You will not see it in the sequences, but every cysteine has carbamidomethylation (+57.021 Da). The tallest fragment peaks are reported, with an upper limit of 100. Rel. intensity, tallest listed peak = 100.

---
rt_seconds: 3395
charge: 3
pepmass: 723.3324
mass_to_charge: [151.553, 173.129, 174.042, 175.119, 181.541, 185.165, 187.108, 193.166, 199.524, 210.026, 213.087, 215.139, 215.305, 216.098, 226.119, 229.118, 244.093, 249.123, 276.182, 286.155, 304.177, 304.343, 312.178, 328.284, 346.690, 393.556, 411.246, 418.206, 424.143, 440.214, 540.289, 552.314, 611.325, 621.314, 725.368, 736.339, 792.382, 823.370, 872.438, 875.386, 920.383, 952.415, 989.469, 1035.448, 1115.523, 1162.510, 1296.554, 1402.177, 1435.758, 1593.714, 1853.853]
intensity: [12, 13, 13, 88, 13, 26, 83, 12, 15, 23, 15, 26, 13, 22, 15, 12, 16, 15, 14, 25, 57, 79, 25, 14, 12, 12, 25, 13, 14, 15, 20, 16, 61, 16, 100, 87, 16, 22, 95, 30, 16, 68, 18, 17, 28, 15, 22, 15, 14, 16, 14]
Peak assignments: 175.119 y1 +R; 312.178 y2 +H; 411.246 y3 +V; 540.289 y4 +E; 611.325 y5 +A; 725.368 y6 +N; 872.438 y7 +F; 1115.523 y9 +NE; 304.177 b2 +RF; 621.314 b5 +PGY; 736.339 b6 +D; 823.370 b7 +S; 952.415 b8 +E; 1296.554 b11 +TNE; 1035.448 b9-H2O; 276.182 a2; 216.098 int. TN; 229.118 int. EV; 244.093 int. NE
Best candidate: RFPGYDSETNEFNAEVHR 99%
Modifications: none; Calculated mass: 2166.9719 Da; Error: +1.6 ppm; Cleavages seen: 13 of 17; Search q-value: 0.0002; Order not fixed by the main ion series: R1-F2, P3-Y5, N10-E11

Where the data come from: Protein digestion was performed with trypsin. Tandem mass spectra were obtained on Q Exactive.